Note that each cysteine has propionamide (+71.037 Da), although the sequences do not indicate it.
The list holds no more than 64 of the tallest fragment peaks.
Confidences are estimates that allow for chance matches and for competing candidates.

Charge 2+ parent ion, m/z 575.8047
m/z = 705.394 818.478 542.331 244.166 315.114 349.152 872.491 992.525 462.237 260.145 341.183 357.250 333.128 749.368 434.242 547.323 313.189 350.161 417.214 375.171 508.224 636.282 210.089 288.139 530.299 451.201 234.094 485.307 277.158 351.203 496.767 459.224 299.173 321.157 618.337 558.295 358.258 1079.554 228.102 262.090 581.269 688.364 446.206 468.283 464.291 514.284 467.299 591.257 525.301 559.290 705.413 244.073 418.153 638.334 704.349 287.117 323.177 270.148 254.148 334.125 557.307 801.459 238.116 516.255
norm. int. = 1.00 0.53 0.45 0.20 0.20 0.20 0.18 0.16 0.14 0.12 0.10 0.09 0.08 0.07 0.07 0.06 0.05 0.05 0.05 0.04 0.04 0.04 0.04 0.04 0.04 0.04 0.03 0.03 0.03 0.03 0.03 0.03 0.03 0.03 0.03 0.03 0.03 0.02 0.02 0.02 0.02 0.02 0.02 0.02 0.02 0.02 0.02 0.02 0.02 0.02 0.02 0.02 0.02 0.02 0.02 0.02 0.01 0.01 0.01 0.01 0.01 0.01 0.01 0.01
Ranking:
1) ASCLYGQLPK: high, 99%
Chemical formula: C51H83N13O15S
Monoisotopic mass: 1149.5852 Da
Precursor error: +8.4 ppm
Explained intensity: 73%
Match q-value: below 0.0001
Species: Homo sapiens
Labelled peaks: y2 at 244.166 | CL-CO internal at 260.145 | CL internal at 288.139 | GQL internal at 299.173 | b3-H2O at 315.114 | b3 at 333.128 | YGQ internal at 349.152 | y3 at 357.250 | SCL internal at 375.171 | b4 at 446.206 | CLY internal at 451.201 | LYGQ internal at 462.237 | y4-H2O at 467.299 | y4-NH3 at 468.283 | y4 at 485.307 | y8^2 at 496.767 | CLYG internal at 508.224 | y5-NH3 at 525.301 | y5 at 542.331 | b5-H2O at 591.257 | y6-NH3 at 688.364 | y6 at 705.394 | y7-NH3 at 801.459 | y7 at 818.478 | y8 at 992.525 | y9 at 1079.554

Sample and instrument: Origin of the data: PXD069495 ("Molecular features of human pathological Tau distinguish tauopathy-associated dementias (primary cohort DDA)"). The sample under study is from Homo sapiens. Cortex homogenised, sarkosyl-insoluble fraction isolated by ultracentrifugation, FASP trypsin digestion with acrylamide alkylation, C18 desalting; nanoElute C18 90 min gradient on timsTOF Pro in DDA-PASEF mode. Experimental condition: material: cerebral cortex; clinical group: Alzheimer disease; extract: sarkosyl-insoluble fraction. The peptides result from digestion with trypsin. Data were collected on timsTOF Pro.